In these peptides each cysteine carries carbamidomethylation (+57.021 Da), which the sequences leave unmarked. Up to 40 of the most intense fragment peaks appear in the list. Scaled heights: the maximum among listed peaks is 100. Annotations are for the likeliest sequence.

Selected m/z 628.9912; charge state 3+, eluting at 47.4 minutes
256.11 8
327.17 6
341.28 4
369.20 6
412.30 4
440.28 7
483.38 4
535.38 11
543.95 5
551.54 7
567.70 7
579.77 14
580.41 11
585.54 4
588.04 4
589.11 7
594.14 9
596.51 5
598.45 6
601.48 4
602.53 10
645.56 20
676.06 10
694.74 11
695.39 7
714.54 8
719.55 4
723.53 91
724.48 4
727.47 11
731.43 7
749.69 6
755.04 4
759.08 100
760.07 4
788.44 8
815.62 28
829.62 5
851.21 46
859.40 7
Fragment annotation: b3+ = 256.11 | b4+ = 369.20 | b5+ = 440.28 | y5+ = 535.38 | y11++ = 551.54 | y12++ = 579.77 | b7+ = 596.51 | y13++ = 645.56 | b15++ = 676.06 | y14++ = 694.74 | y15-H2O++ = 714.54 | b16++ = 719.55 | y15++ = 723.53 | b8+ = 727.47 | b17++ = 755.04 | y16++ = 759.08 | y17++ = 815.62 | y18++ = 851.21
Proposed sequence: ALAIAGVMGGEHSGVSATTR (very strong)
Modifications: none
Monoisotopic mass: 1883.9523 Da
Intensity explained: 74%
Bonds covered: 11 of 19
Neutral mass: 1883.952 Da
Stretches of unproven order: A1-L2, G10-V15, T18-R20

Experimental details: Cleavage enzyme: trypsin. Fragment tolerance: 0.5 m/z.